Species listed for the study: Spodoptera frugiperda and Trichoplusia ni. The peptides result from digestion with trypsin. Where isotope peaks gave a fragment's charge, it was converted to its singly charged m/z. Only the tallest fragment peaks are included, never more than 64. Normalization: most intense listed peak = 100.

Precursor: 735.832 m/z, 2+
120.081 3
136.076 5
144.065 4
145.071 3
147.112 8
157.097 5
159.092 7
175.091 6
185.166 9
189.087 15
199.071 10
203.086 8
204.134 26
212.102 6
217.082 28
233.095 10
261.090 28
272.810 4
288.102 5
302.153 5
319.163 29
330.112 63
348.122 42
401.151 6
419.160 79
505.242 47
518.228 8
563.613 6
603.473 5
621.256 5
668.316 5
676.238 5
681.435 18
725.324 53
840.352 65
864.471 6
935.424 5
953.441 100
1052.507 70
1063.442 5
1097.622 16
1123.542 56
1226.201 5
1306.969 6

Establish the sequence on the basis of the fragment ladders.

The precursor ion at m/z 735.832 carries charge 2+, so its neutral mass is 1469.649 Da.

Stepping through the y ions from the C-terminus, beginning from water plus a proton (19.018):
y1 147.112: +128.094 = K
y2 204.134: +57.022 = G
y3 319.163: +115.029 = D
y4 505.242: +186.079 = W
y6 725.324: +220.082 = perhaps G + Y (order unknown)
y7 840.352: +115.028 = D
y8 953.441: +113.089 = L/I
y9 1052.507: +99.066 = V
y10 1123.542: +71.035 = A
What is left from the last y ion to MH+: 347.11 = an open gap

With a proton (1.007) as the starting point, the b ladder from the N-terminus reads:
b2 217.082: +216.075 = perhaps D + T, or E + S (order unknown)
b3 348.122: +131.040 = M
b4 419.160: +71.038 = A
b5 518.228: +99.068 = V

Result: [gap 216.075]MAVLD[gap 220.082]WDGK, incomplete where a mass is shown. Leu and Ile weigh the same, so both are written L.

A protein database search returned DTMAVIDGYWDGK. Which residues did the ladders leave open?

DT weighs 216.075, for the gap of 216.075.
GY weighs 220.085, for the gap of 220.082.
Whole peptide: calculated 1469.650 Da, measured 1469.649.

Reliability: 99%
Fragment ions: 953.441 [y8], 419.160 [b4], 1052.507 [y9], 840.352 [y7], 330.112 [b3-H2O], 1123.542 [y10], 725.324 [y6], 505.242 [y4], 348.122 [b3], 319.163 [y3], 217.082 [b2], 204.134 [y2], 189.087 [a2], 233.095 [internal-TM], 199.071 [b2-H2O], 518.228 [b5], 203.086 [internal-MA], 147.112 [y1], 159.092 [immonium W], 401.151 [b4-H2O], 175.091 [internal-MA-CO], 136.076 [immonium Y], 935.424 [y8-H2O], 302.153 [internal-MAV]